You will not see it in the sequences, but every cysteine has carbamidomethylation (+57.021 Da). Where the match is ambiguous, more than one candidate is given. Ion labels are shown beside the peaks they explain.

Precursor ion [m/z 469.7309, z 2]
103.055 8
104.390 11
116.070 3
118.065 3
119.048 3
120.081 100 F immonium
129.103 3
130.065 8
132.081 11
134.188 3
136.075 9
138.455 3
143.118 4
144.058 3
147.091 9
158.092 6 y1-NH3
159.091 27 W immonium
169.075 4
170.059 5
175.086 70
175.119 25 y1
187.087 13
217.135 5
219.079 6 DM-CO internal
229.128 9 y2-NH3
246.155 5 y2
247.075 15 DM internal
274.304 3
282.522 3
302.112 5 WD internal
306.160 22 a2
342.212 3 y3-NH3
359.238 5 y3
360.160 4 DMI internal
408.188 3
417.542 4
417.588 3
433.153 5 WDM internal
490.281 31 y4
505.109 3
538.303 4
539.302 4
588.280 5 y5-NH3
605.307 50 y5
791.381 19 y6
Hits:
1. FWDMIAR [0.99]
Molecular formula: C44H63N11O10S | Calculated monoisotopic mass: 937.4480 Da | Mass error: -0.8 ppm | Backbone bonds with an ion: 6 of 6

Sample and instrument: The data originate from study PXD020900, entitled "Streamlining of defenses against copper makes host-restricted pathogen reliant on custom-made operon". organism=Bordetella bronchiseptica. Sample conditions: material: cells; medium: Stainer-Scholte medium. The digesting enzyme was trypsin. The measurements were made on Q Exactive.